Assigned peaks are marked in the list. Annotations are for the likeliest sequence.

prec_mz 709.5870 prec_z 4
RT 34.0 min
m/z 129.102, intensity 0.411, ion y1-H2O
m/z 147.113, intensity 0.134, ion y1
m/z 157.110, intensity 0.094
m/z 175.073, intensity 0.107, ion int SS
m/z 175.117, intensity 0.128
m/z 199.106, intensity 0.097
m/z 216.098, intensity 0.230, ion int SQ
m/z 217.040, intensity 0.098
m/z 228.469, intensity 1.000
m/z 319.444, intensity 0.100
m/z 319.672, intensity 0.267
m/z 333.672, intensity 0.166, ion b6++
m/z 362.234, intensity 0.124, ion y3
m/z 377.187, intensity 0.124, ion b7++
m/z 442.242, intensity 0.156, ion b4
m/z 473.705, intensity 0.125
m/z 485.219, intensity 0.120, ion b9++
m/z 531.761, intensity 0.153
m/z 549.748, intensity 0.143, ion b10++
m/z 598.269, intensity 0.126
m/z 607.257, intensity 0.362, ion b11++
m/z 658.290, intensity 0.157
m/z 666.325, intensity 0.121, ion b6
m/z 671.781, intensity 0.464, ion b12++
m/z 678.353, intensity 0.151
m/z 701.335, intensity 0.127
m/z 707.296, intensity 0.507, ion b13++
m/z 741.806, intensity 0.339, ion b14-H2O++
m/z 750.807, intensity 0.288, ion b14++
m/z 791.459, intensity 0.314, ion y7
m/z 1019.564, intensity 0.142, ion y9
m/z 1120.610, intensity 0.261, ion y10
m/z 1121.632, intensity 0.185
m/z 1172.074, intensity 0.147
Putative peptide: GLRDSHSSEEDEASSQTDLSQTISKK
Confidence: 99%
Mods: none
Molecular formula: C113H187N35O50
Share of listed intensity explained: 60%
Protein: Torsin-1A-interacting protein 1 (TOR1AIP1, Q5JTV8)
Protein positions: 150-175
Order taken from the database: G1-D4, S5-H6, S8-E9, S15-Q16, D18-L19, S20-I23, S24-K25

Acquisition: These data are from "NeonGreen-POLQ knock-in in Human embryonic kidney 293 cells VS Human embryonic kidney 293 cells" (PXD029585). In terms of species, the sample is from Homo sapiens. Conditions of this sample: strain: HEK-293T; material: nuclear extract; extract: mNeonGreen-Trap immunoprecipitation. Proteolytic enzyme: trypsin. Data were collected with HCD fragmentation on Orbitrap Exploris 480.